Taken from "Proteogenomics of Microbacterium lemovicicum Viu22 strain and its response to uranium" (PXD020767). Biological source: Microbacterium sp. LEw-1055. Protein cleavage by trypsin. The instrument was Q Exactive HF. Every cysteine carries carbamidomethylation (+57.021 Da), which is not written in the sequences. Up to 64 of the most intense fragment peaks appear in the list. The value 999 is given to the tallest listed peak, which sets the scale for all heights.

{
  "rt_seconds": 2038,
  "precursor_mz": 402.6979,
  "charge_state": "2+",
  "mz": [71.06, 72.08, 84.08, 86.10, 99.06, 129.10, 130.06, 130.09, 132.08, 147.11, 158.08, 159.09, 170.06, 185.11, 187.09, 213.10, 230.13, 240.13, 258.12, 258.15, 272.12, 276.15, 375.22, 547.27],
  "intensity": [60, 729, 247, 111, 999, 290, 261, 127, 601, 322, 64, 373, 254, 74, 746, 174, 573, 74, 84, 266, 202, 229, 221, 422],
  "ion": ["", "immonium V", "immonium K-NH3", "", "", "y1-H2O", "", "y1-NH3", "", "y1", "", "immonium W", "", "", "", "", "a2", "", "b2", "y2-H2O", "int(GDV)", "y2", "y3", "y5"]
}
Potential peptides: {"AWGDVEK": "confident, 98%"}
Modified residues: none
Chemical formula: C36H53N9O12
Calculated monoisotopic mass: 803.3814 Da
Precursor error: -0.2 ppm
Share of listed intensity explained: 54%
Precursor neutral mass: 803.381 Da
Order not fixed by the main ion series: A1-W2, G3-D4